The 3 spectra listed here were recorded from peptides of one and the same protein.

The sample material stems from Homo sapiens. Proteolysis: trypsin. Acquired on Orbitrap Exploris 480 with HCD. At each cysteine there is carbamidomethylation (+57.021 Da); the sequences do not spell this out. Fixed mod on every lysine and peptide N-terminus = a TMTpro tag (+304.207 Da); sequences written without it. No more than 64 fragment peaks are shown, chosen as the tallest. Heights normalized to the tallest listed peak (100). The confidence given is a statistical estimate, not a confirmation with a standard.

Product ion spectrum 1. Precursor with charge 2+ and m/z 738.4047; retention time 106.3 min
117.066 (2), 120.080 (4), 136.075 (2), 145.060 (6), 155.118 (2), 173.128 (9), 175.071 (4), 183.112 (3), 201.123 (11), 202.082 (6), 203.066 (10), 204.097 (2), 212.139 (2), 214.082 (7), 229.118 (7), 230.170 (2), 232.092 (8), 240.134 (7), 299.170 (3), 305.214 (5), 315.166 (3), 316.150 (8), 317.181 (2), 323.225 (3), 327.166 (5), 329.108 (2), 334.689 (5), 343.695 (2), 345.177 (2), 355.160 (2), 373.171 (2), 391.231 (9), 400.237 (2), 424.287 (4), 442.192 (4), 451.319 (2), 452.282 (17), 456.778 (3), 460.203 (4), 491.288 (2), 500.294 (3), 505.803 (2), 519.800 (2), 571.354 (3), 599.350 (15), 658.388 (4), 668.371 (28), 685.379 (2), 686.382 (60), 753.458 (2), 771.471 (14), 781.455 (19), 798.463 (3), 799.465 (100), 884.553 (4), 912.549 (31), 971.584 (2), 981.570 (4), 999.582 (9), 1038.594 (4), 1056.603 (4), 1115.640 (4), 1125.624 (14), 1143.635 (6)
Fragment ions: b1 +F at 452.28, b2 +F at 599.35, b3 +S at 686.38, b4 +L at 799.47, b5 +L at 912.55, b6 +S at 999.58, b7 +G at 1056.60, b8 +S at 1143.64, y2-H2O at 202.08, y2-NH3 at 203.07, y3-H2O at 315.17, y3-NH3 at 316.15, y5-NH3 at 460.20, b3-H2O at 668.37, b4-H2O at 781.46, b6-H2O at 981.57, b7-H2O at 1038.59, b8-H2O at 1125.62, a1 at 424.29, a2 at 571.35, a3 at 658.39, a4 at 771.47, a5 at 884.55, a6 at 971.58, a8 at 1115.64, int. SG-CO at 117.07, int. SG at 145.06, int. SL-CO at 173.13, int. SL-H2O at 183.11, int. SL at 201.12, int. SGS-H2O at 214.08, int. SGS at 232.09, int. LSGS at 345.18, imm. F at 120.08, tag ion at 305.21
Peptide: FFSLLSGSLNS (0.99)

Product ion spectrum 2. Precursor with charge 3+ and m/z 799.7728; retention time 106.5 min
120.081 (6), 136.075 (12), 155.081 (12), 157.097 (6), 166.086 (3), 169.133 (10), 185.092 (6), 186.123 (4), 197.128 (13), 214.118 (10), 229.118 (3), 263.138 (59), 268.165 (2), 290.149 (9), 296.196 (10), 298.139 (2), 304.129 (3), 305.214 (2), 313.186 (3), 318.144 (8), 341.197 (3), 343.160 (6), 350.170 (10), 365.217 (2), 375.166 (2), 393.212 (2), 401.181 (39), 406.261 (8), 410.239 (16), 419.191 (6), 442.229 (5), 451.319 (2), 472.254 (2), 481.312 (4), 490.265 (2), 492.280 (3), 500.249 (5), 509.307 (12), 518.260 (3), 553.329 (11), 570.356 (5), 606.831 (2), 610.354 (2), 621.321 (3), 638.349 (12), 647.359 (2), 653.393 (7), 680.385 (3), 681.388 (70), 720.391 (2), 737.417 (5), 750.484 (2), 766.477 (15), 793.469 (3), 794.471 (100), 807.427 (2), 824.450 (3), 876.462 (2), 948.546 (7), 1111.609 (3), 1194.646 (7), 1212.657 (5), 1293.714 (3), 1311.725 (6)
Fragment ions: y1 +F at 166.09, y2 +P at 263.14, y3 +S at 350.17, b1 +T at 406.26, b2 +F at 553.33, b3 +Q at 681.39, b4 +I at 794.47, b6 +PG at 948.55, b7 +Y at 1111.61, b8 +T at 1212.66, b9 +V at 1311.73, b8-H2O at 1194.65, b9-H2O at 1293.71, a3 at 653.39, a4 at 766.48, int. PG at 155.08, int. SP-CO at 157.10, int. VP-CO at 169.13, int. SP at 185.09, int. VN-CO at 186.12, int. VP at 197.13, int. VN at 214.12, int. VE at 229.12, int. IPG at 268.17, int. VPV at 296.20, int. VVN at 313.19, int. PGY at 318.14, int. NVE at 343.16, int. PVVN at 410.24, int. PGYT at 419.19, int. VNVE at 442.23, int. PVVNV at 509.31, int. PGYTV at 518.26, int. PVVNVE at 638.35, imm. F at 120.08, imm. Y at 136.08, tag ion at 305.21
Peptide: TFQIPGYTVPVVNVEVSPF (0.99)

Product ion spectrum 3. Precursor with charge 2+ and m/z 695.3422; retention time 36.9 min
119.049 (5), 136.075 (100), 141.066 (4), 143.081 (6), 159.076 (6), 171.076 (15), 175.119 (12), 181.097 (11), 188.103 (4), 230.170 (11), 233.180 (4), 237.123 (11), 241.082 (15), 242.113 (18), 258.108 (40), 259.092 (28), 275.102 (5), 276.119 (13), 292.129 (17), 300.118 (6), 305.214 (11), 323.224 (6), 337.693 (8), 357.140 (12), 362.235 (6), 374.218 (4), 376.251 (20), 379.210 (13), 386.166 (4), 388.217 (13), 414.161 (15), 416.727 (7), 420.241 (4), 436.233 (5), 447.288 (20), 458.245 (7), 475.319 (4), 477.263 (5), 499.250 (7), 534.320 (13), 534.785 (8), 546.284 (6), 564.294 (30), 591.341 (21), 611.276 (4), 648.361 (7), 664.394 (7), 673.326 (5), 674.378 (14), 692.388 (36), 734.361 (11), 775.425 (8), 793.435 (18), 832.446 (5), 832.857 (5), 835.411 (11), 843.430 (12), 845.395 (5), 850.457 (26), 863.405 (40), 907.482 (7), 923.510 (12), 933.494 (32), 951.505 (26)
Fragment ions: y2 +QE at 276.12, b1 +A at 376.25, b2 +A at 447.29, b3 +S at 534.32, b4 +G at 591.34, b5 +T at 692.39, b6 +T at 793.44, b7 +G at 850.46, b8 +T at 951.51, y2-H2O at 258.11, y2-NH3 at 259.09, b5-H2O at 674.38, b6-H2O at 775.43, b7-H2O at 832.45, b8-H2O at 933.49, a5 at 664.39, a8 at 923.51, int. AS-H2O at 141.07, int. AS at 159.08, int. YQ at 292.13, imm. Y at 136.08, tag ion at 305.21
Peptide: AASGTTGTYQE (0.99)

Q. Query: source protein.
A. Apolipoprotein B-100 (APOB, P04114).